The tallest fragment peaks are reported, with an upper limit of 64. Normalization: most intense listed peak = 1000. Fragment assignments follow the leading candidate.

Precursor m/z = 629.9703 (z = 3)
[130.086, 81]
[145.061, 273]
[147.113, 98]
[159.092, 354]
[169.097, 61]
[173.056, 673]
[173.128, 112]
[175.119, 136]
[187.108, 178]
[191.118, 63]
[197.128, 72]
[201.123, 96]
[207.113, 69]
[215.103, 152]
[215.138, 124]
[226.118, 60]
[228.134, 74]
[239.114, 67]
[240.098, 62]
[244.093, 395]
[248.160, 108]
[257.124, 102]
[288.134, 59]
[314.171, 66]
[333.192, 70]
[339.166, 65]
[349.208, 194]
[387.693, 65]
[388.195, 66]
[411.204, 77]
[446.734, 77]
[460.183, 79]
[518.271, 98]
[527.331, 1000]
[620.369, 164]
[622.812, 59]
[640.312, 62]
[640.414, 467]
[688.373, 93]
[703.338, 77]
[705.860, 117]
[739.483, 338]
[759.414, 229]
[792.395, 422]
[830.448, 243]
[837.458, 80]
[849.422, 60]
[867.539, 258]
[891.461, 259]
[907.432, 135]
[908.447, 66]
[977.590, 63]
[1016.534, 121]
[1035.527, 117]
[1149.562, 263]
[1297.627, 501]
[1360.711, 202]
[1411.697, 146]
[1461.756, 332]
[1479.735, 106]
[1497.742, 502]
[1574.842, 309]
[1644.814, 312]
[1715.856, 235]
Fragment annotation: 147.113 (y1); 248.160 (y2); 349.208 (y3); 907.432 (y9); 1035.527 (y10); 518.271 (y10²⁺); 1297.627 (y12); 705.860 (y13²⁺); 1497.742 (y14); 1644.814 (y15); 1715.856 (y16); 173.056 (b1); 244.093 (b2); 130.086 (y1-NH3); 388.195 (y8-NH3²⁺); 640.312 (y12-H2O²⁺); 1479.735 (y14-H2O); 849.422 (y16-H2O²⁺); 460.183 (b4-H2O); 145.061 (a1); 173.128 (internal SL-CO); 197.128 (internal TI-H2O); 201.123 (internal SL); 215.138 (internal TI)
Candidate: (+43.01)-EAFSLFDKDGDGTITTK
Confidence in the match: fairly high, 90%
Chemical formula: C82H126N20O31; Precursor mass error: -0.4 ppm; Explained intensity: 40%; Bonds covered: 10 of 16; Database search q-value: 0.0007; Precursor neutral mass: 1886.889 Da; Order taken from the database: F6-D7, D9-I14

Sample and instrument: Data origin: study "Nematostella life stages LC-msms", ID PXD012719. The specimen is from Nematostella vectensis. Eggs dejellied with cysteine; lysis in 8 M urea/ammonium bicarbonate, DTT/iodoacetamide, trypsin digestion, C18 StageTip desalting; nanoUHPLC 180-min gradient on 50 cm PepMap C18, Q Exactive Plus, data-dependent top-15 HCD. The protease here was trypsin. Fragments with a clear isotope pattern were recalculated as singly charged ions.